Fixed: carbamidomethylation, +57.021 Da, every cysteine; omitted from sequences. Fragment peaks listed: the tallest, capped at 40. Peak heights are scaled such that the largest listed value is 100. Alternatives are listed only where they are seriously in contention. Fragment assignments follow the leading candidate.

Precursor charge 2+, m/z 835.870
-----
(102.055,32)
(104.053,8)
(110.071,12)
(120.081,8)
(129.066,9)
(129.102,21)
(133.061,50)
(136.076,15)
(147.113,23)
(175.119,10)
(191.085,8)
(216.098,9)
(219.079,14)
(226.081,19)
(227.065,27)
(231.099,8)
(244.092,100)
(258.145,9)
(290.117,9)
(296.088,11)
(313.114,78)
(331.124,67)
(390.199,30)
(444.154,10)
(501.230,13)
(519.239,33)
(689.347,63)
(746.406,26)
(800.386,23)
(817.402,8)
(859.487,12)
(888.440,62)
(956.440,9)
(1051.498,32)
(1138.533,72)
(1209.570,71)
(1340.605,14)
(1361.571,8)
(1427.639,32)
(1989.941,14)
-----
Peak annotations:
* 102.055 = imm. E
* 104.053 = imm. M
* 129.102 = y1-18
* 136.076 = imm. Y
* 147.113 = y1
* 191.085 = int. SM-28
* 216.098 = a2
* 219.079 = int. SM
* 226.081 = b2-18
* 227.065 = b2-17
* 244.092 = b2
* 258.145 = y2-18
* 290.117 = int. SMA
* 313.114 = b3-18
* 331.124 = b3
* 390.199 = y3
* 444.154 = b4-18
* 501.230 = y4-18
* 519.239 = y4
* 689.347 = y6
* 800.386 = y7-17
* 817.402 = y7
* 888.440 = y8
* 1051.498 = y9
* 1138.533 = y10
* 1209.570 = y11
* 1340.605 = y12
* 1427.639 = y13
Top candidate: DQSMASYAQGIENEK - 0.99
Modifications: none
Share of listed intensity explained: 84%
From protein: ATP synthase subunit b (atp5pb, Q5XJJ3)
Residues: 136-150
Neutral mass: 1669.725 Da
Residues whose order the peaks leave open: D1-Q2, G10-I11, N13-E14

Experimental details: Species of origin: Danio rerio. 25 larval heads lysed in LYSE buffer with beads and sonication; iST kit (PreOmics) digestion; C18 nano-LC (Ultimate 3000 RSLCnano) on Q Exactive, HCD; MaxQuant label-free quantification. Conditions of this sample: material: larval heads. Proteolysis: trypsin. The instrument was Q Exactive. Fragments with a clear isotope pattern were recalculated as singly charged ions.